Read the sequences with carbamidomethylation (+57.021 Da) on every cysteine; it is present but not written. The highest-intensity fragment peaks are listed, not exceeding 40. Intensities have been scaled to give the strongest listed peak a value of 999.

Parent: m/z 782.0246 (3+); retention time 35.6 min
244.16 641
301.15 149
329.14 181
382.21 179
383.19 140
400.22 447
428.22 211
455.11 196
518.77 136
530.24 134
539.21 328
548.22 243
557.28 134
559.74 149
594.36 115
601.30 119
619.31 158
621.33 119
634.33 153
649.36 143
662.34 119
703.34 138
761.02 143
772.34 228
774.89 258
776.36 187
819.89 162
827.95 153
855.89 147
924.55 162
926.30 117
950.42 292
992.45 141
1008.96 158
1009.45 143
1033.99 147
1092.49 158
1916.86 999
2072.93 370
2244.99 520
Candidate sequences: {"VGDGVDYTMDHSTAIYLM(+15.99)DPK": "90%"}
Modified residues: oxidation on M18
Molecular formula: C101H154N24O36S2
Bonds covered: 7 of 20
Protein: SCO1/SenC family protein (CCNA_00249, A0A0H3C446)
Protein positions: 149-169
Protein's organism: Caulobacter vibrioides
Measured neutral mass: 2343.052 Da
Fragment assignments:
244.16 641 y2
301.15 149 y5-H2O²⁺
329.14 181 b4
382.21 179 ?
383.19 140 ?
400.22 447 a5
428.22 211 b5
455.11 196 ?
518.77 136 ?
530.24 134 ?
539.21 328 ?
548.22 243 ?
557.28 134 ?
559.74 149 ?
594.36 115 ?
601.30 119 y5-H2O
619.31 158 y5
621.33 119 ?
634.33 153 ?
649.36 143 ?
662.34 119 ?
703.34 138 ?
761.02 143 ?
772.34 228 ?
774.89 258 ?
776.36 187 ?
819.89 162 y14²⁺
827.95 153 ?
855.89 147 ?
924.55 162 ?
926.30 117 ?
950.42 292 y16-NH3²⁺
992.45 141 ?
1008.96 158 ?
1009.45 143 ?
1033.99 147 ?
1092.49 158 ?
1916.86 999 y16
2072.93 370 y18
2244.99 520 y20

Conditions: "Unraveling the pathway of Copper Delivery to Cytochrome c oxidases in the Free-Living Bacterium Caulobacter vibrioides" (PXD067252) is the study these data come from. Sample species: Caulobacter vibrioides NA1000. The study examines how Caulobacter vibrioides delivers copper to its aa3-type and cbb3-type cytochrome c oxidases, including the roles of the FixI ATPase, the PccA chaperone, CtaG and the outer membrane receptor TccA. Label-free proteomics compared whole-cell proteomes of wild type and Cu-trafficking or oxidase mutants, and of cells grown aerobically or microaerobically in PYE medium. Sample conditions: strain: NA1000; material: whole cells. Peptides were generated by digestion with trypsin. MS/MS acquired on timsTOF Pro.